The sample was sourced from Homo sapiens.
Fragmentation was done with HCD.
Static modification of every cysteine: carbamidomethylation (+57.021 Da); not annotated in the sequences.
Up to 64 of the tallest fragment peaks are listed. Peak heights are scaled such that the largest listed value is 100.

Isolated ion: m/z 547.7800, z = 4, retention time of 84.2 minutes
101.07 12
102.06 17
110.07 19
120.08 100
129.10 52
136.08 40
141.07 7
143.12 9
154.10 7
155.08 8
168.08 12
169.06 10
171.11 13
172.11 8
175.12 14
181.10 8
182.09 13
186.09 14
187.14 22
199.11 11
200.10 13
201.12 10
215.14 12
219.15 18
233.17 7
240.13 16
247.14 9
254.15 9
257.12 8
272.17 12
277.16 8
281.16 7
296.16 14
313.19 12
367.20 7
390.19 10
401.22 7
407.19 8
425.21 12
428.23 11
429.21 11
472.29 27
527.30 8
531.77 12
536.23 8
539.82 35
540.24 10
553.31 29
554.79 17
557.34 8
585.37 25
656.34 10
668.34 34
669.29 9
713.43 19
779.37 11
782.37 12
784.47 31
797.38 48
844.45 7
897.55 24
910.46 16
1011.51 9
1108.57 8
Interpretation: QGIFVEKYDPTIEDSYRK
Confidence in the match: very likely, 90%
Precursor error: +2.8 ppm
Explained intensity: 60%
Peak annotations: 101.07 (a1) | 102.06 (immonium E) | 120.08 (immonium F) | 129.10 (y1-H2O) | 136.08 (immonium Y) | 143.12 (internal GI-CO) | 168.08 (b2-H2O) | 169.06 (b2-NH3) | 171.11 (internal GI) | 181.10 (internal PT-H2O) | 186.09 (b2) | 187.14 (internal TI-CO) | 199.11 (internal PT) | 215.14 (internal TI) | 219.15 (internal FV-CO) | 247.14 (internal FV) | 277.16 (y4²⁺) | 281.16 (b3-H2O) | 390.19 (y6-H2O²⁺) | 407.19 (internal KYD) | 428.23 (b4-H2O) | 429.21 (b4-NH3) | 527.30 (b5-H2O) | 531.77 (b9-H2O²⁺) | 553.31 (y4) | 554.79 (y9²⁺) | 656.34 (b6-H2O) | 668.34 (y5) | 779.37 (y6-H2O) | 797.38 (y6) | 910.46 (y7) | 1011.51 (y8) | 1108.57 (y9)